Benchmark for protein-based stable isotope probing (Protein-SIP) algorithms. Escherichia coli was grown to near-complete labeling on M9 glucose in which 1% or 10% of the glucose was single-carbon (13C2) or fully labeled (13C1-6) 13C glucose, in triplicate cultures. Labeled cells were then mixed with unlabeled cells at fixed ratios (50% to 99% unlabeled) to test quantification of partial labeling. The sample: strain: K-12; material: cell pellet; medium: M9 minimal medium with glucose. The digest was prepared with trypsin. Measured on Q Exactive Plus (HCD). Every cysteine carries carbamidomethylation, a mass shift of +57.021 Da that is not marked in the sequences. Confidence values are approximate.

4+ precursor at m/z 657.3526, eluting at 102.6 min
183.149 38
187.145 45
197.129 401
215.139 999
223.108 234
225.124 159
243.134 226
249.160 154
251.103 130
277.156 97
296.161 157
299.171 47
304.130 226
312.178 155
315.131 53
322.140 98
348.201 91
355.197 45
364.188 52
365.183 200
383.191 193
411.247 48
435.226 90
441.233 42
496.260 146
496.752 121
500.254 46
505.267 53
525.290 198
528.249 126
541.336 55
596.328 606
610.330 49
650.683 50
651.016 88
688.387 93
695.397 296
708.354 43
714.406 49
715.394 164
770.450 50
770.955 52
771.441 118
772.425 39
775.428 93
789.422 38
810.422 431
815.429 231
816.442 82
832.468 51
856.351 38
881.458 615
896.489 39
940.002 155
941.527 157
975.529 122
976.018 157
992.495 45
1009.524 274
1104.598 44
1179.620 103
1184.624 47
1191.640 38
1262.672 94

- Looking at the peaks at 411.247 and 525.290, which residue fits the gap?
  Measured gap 114.043 versus residue mass 114.043: a match to asparagine (N).

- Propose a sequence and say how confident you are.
  * EIASYLASELKELGIQADVANVHR, probability 0.99

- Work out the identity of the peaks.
  a(2) 215.14
y(8) 881.46
y(5) 596.33
y(7) 810.42
y(6) 695.40
y(9) 1009.52
internal SY-CO 223.11
b(2) 243.13
internal ASY-H2O 304.13
y(4) 525.29
b(4)-H2O 383.19
b(13)-H2O++ 715.39
b(2)-H2O 225.12
b(3)-H2O 296.16
y(2) 312.18
y(17)++ 940.00
internal YL-CO 249.16
y(9)-H2O++ 496.26
internal SY 251.10
y(18)++ 975.53
y(9)-NH3++ 496.75
y(11) 1179.62
internal ASY 322.14
internal YL 277.16
y(14)++ 775.43
y(19)+++ 688.39
y(6)++ 348.20
internal IASY 435.23
y(18)+++ 13C 651.02
internal QAD 315.13
y(9)++ 505.27
internal SYL 364.19
y(18)+++ 650.68
y(3) 411.25
internal GIQ 299.17
y(9)-NH3 992.50
y(10)-H2O 1104.60
y(8)++ 441.23
y(16)++ 896.49

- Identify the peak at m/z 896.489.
  m/z 896.489 represents y(16)++, namely the last 16 residues (ELKELGIQADVANVHR), charge 2+.

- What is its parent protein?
  Protoporphyrinogen IX dehydrogenase [quinone] (hemG, P0ACB6), residues 16 to 39.